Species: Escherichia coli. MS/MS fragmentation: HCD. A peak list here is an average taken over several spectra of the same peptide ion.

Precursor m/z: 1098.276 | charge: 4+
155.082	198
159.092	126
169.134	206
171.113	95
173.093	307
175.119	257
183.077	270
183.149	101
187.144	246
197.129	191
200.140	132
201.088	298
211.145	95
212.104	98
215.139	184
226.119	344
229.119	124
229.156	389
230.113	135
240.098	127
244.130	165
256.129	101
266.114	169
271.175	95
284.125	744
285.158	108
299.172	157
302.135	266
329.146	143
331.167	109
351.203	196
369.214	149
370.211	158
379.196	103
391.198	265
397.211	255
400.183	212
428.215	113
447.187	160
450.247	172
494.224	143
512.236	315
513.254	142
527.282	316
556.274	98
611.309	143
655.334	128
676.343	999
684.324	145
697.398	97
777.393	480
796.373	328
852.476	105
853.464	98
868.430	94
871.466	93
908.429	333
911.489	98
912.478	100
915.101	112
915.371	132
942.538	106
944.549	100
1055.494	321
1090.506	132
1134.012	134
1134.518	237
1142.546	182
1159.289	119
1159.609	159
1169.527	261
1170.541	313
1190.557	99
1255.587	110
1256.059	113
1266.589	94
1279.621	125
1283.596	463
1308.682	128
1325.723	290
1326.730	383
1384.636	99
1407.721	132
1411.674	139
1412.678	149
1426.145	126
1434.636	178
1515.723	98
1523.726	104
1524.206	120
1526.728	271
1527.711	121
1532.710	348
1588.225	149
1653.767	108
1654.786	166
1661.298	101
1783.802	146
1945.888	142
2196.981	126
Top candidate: EATIDVN[Deamidated]ALAAKQPVTEQEIASYYEQN[Deamidated]KNNFMTPEQFR (85%) or EATIDVN[Deamidated]ALAAKQPVTEQEIASYYEQNKNN[Deamidated]FMTPEQFR (5%)
The doubt is over which residue is modified.
Bonds covered: 19 of 37
Residues the ladder does not order: E1-A2, I4-Q13, P14-V15, T16-Q18, E19-I20, S22-Y24, P34-E35, Q36-F37
Annotation (top candidate): 676.343 y5 | 284.125 b3-H2O | 777.393 y6 | 1283.596 y10 | 1326.730 b13 | 1532.710 y25++ | 226.119 internal-QP | 908.429 y7 | 1055.494 y8 | 512.236 b5-H2O | 1170.541 y9 M+1 | 173.093 a2 | 201.088 b2 | 1526.728 y12 | 183.077 b2-H2O | 302.135 b3 | 1169.527 y9 | 175.119 y1 | 397.211 b4-H2O | 187.144 internal-TI-CO | 1134.518 y18++ | 169.134 internal-PV-CO | 197.129 internal-PV | 215.139 internal-TI | 1434.636 y23++ | 450.247 y3 | 1654.786 y13 | 244.130 internal-N[Deamidated]K | 1412.678 y11 M+1 | 1588.225 y26-NH3++ | 1783.802 y14 | 684.324 internal-PVTEQE | 611.309 b6-H2O | 1411.674 y11 | 200.140 internal-AK | 1090.506 y17-NH3++ | 1308.682 b13-H2O | 655.334 b13-NH3++ | 1426.145 y23-NH3++ | 2196.981 y17 | 229.119 internal-ID | 1527.711 y12 M+1 | 1524.206 y25-NH3++ | 1255.587 y20++ | 1523.726 y25-H2O++ | 271.175 internal-AAK | 868.430 b17-NH3++ | 1266.589 y10-NH3